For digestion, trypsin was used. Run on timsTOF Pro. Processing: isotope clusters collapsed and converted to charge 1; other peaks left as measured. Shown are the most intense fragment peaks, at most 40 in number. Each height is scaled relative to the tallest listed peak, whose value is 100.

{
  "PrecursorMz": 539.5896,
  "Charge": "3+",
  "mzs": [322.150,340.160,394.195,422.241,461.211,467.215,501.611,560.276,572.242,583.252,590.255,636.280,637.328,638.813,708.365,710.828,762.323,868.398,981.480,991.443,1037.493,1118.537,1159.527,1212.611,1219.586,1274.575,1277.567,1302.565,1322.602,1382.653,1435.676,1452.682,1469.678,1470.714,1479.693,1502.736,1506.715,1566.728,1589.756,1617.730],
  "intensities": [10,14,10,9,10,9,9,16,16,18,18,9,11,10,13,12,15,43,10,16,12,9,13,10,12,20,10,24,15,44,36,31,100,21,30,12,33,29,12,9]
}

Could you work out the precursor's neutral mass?
1615.747 Da = 3 × (m/z − 1.00728).

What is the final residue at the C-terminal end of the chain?
K, lysine.

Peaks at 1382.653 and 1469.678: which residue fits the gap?
Delta = 87.025; match: serine (S) (residue mass 87.032).

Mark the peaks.
422.241: y_4
637.328: y_7
708.365: y_8
868.398: y_9
981.480: y_10
1118.537: y_11
1219.586: y_12
1382.653: y_13
1469.678: y_14
636.280: b_5

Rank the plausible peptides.
FSYTHIC[Carbamidomethyl]AGASAFGK
Posterior probability: 0.99
Other possibilities: none in contention